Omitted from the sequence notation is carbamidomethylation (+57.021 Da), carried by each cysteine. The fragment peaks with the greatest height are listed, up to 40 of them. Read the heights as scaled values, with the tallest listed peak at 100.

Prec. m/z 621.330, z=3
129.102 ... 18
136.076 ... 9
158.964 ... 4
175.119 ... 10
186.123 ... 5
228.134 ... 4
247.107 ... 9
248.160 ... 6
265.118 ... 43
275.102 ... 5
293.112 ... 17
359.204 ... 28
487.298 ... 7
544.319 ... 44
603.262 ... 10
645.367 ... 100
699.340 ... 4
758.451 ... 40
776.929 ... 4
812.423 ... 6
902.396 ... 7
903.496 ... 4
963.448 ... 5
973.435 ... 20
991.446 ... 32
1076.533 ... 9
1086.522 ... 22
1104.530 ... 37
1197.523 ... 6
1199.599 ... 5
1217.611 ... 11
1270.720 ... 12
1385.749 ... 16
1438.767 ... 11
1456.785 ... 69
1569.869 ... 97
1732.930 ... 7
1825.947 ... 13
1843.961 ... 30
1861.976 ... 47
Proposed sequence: EYIADRDGALLTGKPSR
Estimated probability: 99%
Elemental formula: C80H132N24O27
Monoisotopic mass: 1860.9694 Da
Matched intensity: 86%
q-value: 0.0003
From protein: Protease HtpX homolog (htpX, A0A2K5AS29)
Protein positions: 214-230
Measured neutral mass: 1860.968 Da
Order taken from the database: R6-A9, P15-S16
Peak labels:
129.102 ... 18 <unknown>
136.076 ... 9 <immonium Y>
158.964 ... 4 <unknown>
175.119 ... 10 <y1>
186.123 ... 5 <internal GK>
228.134 ... 4 <unknown>
247.107 ... 9 <unknown>
248.160 ... 6 <unknown>
265.118 ... 43 <a2>
275.102 ... 5 <b2-18>
293.112 ... 17 <b2>
359.204 ... 28 <y3>
487.298 ... 7 <y4>
544.319 ... 44 <y5>
603.262 ... 10 <unknown>
645.367 ... 100 <y6>
699.340 ... 4 <unknown>
758.451 ... 40 <y7>
776.929 ... 4 <y15-17^2+>
812.423 ... 6 <unknown>
902.396 ... 7 <b8-18>
903.496 ... 4 <unknown>
963.448 ... 5 <a9>
973.435 ... 20 <b9-18>
991.446 ... 32 <b9>
1076.533 ... 9 <a10>
1086.522 ... 22 <b10-18>
1104.530 ... 37 <b10>
1197.523 ... 6 <unknown>
1199.599 ... 5 <b11-18>
1217.611 ... 11 <b11>
1270.720 ... 12 <y12>
1385.749 ... 16 <y13>
1438.767 ... 11 <y14-18>
1456.785 ... 69 <y14>
1569.869 ... 97 <y15>
1732.930 ... 7 <y16>
1825.947 ... 13 <unknown>
1843.961 ... 30 <unknown>
1861.976 ... 47 <precursor>

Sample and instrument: Organism of origin: Candidatus Nitrosocaldus cavascurensis. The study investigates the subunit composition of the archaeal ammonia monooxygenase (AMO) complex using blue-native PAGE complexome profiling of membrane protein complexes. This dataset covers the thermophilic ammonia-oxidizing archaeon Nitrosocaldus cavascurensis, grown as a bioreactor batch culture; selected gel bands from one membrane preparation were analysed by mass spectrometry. The sample: material: cell membrane fraction; medium: freshwater medium with 1 mM ammonium chloride and 1 mM pyruvate; setting: bioreactor batch culture at 68 °C, pH 7.0; extract: n-dodecyl-beta-D-maltoside solubilized membrane proteins, blue-native PAGE gel bands. Peptides were generated by digestion with trypsin. Instrument: Q Exactive HF. Fragment peaks have been charge-reduced to 1+ wherever their charge could be determined.